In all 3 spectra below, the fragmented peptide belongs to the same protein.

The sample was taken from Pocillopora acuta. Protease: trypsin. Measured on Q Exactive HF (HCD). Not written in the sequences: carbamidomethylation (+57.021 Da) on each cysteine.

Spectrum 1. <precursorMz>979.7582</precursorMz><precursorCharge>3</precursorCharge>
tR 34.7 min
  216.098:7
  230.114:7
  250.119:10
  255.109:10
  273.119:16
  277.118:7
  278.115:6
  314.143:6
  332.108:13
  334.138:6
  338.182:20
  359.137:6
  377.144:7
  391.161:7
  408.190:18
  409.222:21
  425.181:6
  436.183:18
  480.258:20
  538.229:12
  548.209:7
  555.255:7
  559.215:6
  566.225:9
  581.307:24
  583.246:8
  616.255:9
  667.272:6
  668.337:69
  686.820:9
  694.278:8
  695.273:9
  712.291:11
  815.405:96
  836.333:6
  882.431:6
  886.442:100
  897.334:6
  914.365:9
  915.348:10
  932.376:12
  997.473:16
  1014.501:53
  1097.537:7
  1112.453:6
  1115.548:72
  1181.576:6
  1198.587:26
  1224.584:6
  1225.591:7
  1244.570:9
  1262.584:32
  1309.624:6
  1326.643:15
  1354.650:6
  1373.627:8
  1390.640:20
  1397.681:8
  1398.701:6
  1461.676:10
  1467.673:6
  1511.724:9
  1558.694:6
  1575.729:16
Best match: GTNYFEGYSEDVNAQM[+15.9949]TQAFSTAAYR, 0.99
Assigned peaks: y8 (886.442), y7 (815.405), y10 (1115.548), y6 (668.337), y9 (1014.501), y11 (1262.584), y11-CH4SO (1198.587), y5 (581.307), y3 (409.222), y4 (480.258), y2 (338.182), y12 (1390.640), b4 (436.183), a4 (408.190), y14 (1575.729), b3 (273.119), y9-NH3 (997.473), y12-CH4SO (1326.643), int(SED) (332.108), b8 (932.376), b6 (712.291), b8-NH3 (915.348), int(NY-CO) (250.119), b3-H2O (255.109), y13 (1461.676), b6-NH3 (695.273), y14-CH4SO (1511.724), b8-H2O (914.365), y12-H2O++ (686.820), y11-H2O (1244.570), b5-NH3 (566.225), b5 (583.246), b6-H2O (694.278), y12-NH3 (1373.627), y13-CH4SO (1397.681), a5 (555.255), y10-H2O (1097.537), int(TQ) (230.114), int(TN) (216.098), int(FE) (277.118), int(NY) (278.115), int(FEG) (334.138), int(NYF) (425.181), y14-NH3 (1558.694), int(NAQ) (314.143)

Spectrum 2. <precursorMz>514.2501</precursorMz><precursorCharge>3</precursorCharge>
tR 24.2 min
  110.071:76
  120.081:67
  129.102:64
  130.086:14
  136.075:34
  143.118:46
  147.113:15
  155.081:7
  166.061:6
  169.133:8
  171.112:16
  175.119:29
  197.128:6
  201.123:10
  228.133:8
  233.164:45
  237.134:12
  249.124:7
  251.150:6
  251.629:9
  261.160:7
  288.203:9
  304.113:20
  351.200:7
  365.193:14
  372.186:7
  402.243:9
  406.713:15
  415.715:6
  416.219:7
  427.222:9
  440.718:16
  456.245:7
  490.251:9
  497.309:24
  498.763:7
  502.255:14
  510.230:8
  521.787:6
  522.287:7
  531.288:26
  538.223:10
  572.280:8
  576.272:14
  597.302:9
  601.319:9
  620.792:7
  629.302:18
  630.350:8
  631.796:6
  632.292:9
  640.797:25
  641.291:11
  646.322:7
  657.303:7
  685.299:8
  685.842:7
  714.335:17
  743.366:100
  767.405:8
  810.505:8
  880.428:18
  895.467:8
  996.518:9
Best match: LFEGDVHPDENIR, 0.99
Assigned peaks: y6 (743.366), imm(H) (110.071), imm(F) (120.081), a2 (233.164), y1 (175.119), y4 (531.288), y11++ (640.797), y7 (880.428), y12++ (714.335), y7++ (440.718), y10++ (576.272), int(VH) (237.134), y3 (402.243), y2 (288.203), y11-NH3++ (632.292), y8++ (490.251), int(NI) (228.133), b2 (261.160), y5 (646.322), y6++ (372.186), y11-H2O++ (631.796)

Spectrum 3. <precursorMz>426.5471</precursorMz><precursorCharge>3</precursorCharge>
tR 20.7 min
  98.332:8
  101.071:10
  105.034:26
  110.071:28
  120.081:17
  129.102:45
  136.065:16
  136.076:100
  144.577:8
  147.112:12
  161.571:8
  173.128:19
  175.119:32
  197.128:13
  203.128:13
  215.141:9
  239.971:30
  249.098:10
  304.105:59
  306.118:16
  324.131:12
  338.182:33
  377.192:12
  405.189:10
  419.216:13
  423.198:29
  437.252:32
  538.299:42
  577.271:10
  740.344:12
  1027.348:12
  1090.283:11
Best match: EHGVPGYTVYR, 0.99
Assigned peaks: imm(Y) (136.076), y4 (538.299), y2 (338.182), y1 (175.119), y3 (437.252), b4 (423.198), imm(H) (110.071), b3-H2O (306.118), y7-H2O++ (419.216), int(VP) (197.128), b7 (740.344), b3 (324.131), b6 (577.271), b2-H2O (249.098), b4-H2O (405.189)

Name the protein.
Peroxidase (PMEA_00003783, A0AAU9WDK4, Pocillopora meandrina).

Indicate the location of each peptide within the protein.
LFEGDVHPDENIR (173-185), GTNYFEGYSEDVNAQMTQAFSTAAYR (485-510), EHGVPGYTVYR (609-619).

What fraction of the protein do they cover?
The sequence coverage is 50 of 801 residues, equal to 6%.